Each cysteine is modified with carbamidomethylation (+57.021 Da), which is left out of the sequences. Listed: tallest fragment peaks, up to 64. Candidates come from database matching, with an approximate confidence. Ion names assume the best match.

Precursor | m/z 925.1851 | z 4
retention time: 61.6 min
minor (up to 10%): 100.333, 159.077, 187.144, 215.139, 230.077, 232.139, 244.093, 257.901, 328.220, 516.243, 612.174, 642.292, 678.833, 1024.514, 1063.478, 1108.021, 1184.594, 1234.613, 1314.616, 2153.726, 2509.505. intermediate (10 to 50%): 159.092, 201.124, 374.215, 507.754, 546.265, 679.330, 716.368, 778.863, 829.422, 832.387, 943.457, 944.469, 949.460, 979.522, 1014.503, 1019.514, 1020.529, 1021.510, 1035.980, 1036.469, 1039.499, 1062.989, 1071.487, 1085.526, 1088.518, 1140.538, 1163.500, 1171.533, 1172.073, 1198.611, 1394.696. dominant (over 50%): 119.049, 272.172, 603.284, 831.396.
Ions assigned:
232.139: y2
374.215: y4
546.265: y6
603.284: y7
716.368: y8
831.396: y9
944.469: y10
1088.518: y12
678.833: y15^2
1035.980: y22^2
1071.487: y23^2
943.457: b8
1014.503: b9
507.754: b9^2
1085.526: b10
1198.611: b11
778.863: b14^2
949.460: b18^2
1171.533: b22^2
1039.499: y23-64^2
1062.989: y23-17^2
1024.514: b20-18^2
159.077: a2
201.124: SL internal
230.077: DN internal
244.093: NE internal
679.330: y15^2 M+1
Best candidate: ADLMDRLQAALDNEAGGRPAM[Oxidation]EPGNGSLDLGGDAAGR
How sure: 0.90
PTMs: oxidation on M21 | Share of listed intensity explained: 56% | Bonds covered: 16 of 36 | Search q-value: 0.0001 | Protein: Heterogeneous nuclear ribonucleoprotein U (Hnrnpu, Q8VEK3) | Residues: 32-68 | Species: Mus musculus

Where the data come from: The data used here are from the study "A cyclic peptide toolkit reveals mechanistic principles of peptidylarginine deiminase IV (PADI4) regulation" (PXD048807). The sample analysed here came from Mus musculus. Conditions of this sample: strain: E14 mouse embryonic stem cells; material: cell lysate; genotype: stable expression of human PADI4; extract: cyclic peptide pull-down. The protease here was trypsin. The mass spectrometer used was Q Exactive, with HCD as the fragmentation method.